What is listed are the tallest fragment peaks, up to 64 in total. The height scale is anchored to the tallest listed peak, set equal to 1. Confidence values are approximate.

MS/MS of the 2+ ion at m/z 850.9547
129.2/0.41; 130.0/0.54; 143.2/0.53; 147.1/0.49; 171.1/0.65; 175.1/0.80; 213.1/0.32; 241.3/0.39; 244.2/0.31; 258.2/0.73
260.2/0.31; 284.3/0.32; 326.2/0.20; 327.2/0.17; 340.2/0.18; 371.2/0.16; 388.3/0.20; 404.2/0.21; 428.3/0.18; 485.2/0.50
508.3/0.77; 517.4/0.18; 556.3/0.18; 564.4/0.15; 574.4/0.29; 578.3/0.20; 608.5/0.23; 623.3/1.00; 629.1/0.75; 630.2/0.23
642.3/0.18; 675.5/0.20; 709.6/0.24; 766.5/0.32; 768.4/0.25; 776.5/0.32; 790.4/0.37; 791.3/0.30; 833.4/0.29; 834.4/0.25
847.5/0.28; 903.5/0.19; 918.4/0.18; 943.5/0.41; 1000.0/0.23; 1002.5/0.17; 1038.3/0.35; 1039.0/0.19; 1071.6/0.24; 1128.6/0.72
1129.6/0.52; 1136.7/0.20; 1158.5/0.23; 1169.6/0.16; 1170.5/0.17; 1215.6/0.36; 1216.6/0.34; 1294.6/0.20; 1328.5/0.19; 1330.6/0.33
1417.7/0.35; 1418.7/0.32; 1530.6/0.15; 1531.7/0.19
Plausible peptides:
  AVLSDSPQLSEGKEIK (99%)
Modified residues: none
Elemental formula: C73H125N19O27
Intensity explained: 37%
Protein: HAUS augmin-like complex subunit 6 (HAUS6, Q7Z4H7)
Residues: 547-562
Neutral mass: 1699.895 Da
Stretches of unproven order: A1-V2, P7-Q8, S10-E11, K13-E14
Assignments:
mz,ion
147.1,y1
260.2,y2
517.4,y4
574.4,y5
790.4,y7
903.5,y8
1128.6,y10
1215.6,y11
608.5,y11++
1330.6,y12
1417.7,y13
709.6,y13++
171.1,b2
284.3,b3
371.2,b4
129.2,y1-H2O
1294.6,b13-H2O
143.2,a2
642.3,a7
556.3,y5-H2O or b6-NH3
1129.6,y10 iso1
1216.6,y11 iso1
1418.7,y13 iso1

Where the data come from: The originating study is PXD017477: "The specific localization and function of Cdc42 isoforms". The origin of the sample is Homo sapiens. The protease used was trypsin. Fragmentation by HCD; spectra measured on Orbitrap Fusion. MS2 resolution: low (0.5 m/z tolerance).